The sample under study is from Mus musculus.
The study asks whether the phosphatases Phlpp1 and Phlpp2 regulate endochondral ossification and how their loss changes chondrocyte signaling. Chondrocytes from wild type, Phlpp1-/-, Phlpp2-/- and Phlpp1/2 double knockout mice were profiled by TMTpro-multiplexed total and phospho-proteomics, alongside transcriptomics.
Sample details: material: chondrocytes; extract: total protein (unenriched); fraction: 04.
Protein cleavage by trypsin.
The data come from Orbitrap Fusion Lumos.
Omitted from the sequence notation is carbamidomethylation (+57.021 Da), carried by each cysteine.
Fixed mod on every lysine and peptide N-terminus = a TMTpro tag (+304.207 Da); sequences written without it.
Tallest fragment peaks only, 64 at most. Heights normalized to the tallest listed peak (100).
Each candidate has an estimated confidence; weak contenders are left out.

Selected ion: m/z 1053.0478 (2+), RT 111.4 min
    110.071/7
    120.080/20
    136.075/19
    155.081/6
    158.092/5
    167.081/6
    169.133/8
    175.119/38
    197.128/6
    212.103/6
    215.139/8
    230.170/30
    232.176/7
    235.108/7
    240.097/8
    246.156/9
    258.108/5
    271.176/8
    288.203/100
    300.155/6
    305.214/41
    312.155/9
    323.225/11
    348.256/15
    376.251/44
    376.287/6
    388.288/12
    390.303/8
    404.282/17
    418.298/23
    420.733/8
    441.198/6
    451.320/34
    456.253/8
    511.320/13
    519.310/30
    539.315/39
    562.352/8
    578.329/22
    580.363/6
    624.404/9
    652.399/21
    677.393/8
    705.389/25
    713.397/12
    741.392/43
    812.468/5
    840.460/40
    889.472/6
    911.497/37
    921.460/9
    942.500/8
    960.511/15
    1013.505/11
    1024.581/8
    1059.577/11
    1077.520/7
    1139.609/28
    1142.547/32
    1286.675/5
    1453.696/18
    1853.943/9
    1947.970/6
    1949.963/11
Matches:
#1 AYLPVN(+0.98)ESFGFTADLR (prob. 0.85)
Cleavages seen: 7 of 15 | Protein match: Elongation factor 2 (Eef2, P58252) | Position in protein: 786-801 | Taxon: Mus musculus | Neutral mass: 2104.081 Da
Fragment ions: 288.203 (y2); 376.251 (b1); 305.214 (tag ion); 539.315 (b2); 175.119 (y1); 1142.547 (y10); 652.399 (b3); 120.080 (F immonium); 136.075 (Y immonium); 1453.696 (y13); 348.256 (a1); 511.320 (a2); 1013.505 (y9); 624.404 (a3); 312.155 (internal PVN(+0.98)); 271.176 (y2-NH3); 456.253 (y4-H2O); 441.198 (internal PVN(+0.98)E); 300.155 (internal ADL); 158.092 (y1-NH3)